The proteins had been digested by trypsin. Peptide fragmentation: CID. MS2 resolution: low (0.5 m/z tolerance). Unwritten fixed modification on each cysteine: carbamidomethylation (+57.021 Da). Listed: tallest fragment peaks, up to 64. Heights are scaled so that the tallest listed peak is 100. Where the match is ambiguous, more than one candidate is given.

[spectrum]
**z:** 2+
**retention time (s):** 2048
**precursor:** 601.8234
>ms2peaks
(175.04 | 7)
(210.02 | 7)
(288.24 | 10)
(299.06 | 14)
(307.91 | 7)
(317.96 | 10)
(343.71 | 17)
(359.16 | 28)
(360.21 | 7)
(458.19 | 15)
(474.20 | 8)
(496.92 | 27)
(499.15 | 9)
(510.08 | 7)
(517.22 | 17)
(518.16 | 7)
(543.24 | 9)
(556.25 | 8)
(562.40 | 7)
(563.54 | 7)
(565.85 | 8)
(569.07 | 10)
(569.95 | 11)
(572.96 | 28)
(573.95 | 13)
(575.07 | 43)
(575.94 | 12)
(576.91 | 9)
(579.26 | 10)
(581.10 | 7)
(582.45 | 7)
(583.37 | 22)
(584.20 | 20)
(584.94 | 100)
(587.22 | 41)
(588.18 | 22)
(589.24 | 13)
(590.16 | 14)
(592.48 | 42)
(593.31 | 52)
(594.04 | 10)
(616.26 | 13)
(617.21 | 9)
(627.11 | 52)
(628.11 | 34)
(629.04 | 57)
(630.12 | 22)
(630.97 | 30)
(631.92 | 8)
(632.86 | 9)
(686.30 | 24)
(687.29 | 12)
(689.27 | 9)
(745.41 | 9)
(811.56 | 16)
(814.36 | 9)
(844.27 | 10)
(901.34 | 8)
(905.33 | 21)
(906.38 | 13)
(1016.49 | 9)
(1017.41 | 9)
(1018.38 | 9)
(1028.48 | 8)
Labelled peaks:
* 175.04 = y1
* 288.24 = y2
* 359.16 = y3
* 458.19 = y4
* 587.22 = y5
* 686.30 = y6
* 343.71 = y6(2+)
* 814.36 = y7
* 901.34 = y8
* 1016.49 = y9
* 517.22 = b5
* 616.26 = b6
* 844.27 = b8
* 1028.48 = b10
* 499.15 = b5-H2O
* 592.48 = p-H2O(2+)
* 360.21 = y3 M+1
* 518.16 = b5 M+1
* 687.29 = y6 M+1
ID: VSDSQVEVAIR, 99%
Modifications: none
Chemical formula: C50H87N15O19
Calculated mass: 1201.6303 Da
Bonds covered: 9 of 10
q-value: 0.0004
Measured neutral mass: 1201.632 Da
Order not shown by the fragments: V1-S2